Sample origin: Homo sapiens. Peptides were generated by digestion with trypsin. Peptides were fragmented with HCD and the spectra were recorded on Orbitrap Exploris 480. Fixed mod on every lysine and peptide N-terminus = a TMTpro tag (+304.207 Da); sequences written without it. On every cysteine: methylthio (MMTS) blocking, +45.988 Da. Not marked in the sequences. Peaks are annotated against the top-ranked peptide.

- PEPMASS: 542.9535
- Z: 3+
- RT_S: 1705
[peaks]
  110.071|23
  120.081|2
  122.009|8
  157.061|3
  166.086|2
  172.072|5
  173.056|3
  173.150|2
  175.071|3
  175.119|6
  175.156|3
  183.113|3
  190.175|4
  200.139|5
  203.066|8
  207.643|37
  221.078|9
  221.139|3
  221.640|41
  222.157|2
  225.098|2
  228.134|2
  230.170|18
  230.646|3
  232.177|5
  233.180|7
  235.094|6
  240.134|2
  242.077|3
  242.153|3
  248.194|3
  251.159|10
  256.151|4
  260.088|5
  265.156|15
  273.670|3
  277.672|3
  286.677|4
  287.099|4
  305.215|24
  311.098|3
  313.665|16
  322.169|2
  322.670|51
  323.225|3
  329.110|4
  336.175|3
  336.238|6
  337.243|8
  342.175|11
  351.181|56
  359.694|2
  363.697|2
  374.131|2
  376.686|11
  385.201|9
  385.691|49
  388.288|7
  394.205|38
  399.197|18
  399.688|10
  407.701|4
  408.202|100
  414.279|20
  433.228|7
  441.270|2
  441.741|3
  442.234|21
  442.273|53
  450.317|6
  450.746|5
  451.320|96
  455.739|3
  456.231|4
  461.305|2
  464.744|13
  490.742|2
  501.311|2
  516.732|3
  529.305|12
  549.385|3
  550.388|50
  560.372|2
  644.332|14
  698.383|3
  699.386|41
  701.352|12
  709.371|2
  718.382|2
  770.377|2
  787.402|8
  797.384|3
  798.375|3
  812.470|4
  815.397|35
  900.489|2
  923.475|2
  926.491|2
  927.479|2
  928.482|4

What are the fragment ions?
y1+ +K at 451.320, y2+ +V at 550.388, y3+ +C at 699.386, y4+ +L at 812.470, b1+ +H at 442.273, b1++ at 221.640, b2+ +S at 529.305, b2++ at 265.156, b3+ +D at 644.332, b3++ at 322.670, b4+ +G at 701.352, b4++ at 351.181, b5+ +N at 815.397, b5++ at 408.202, b6+ +L at 928.482, b6++ at 464.744, b2-H2O++ at 256.151, b3-H2O++ at 313.665, b4-H2O++ at 342.175, b5-H2O+ at 797.384, b5-NH3+ at 798.375, b5-H2O++ at 399.197, b5-NH3++ at 399.688, b6-H2O++ at 455.739, b6-NH3++ at 456.231, a1+ at 414.279, a2+ at 501.311, a5+ at 787.402, a6+ at 900.489, int(GN) at 172.072, int(DG) at 173.056, int(SD-CO) at 175.071, int(NL-CO) at 200.139, int(SD) at 203.066, int(NL) at 228.134, int(SDG-H2O) at 242.077, int(SDG) at 260.088, int(DGN) at 287.099, int(SDGN) at 374.131, imm H at 110.071, tag ion at 305.215

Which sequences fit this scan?
HSDGNLCVK
Confidence in the match: 99%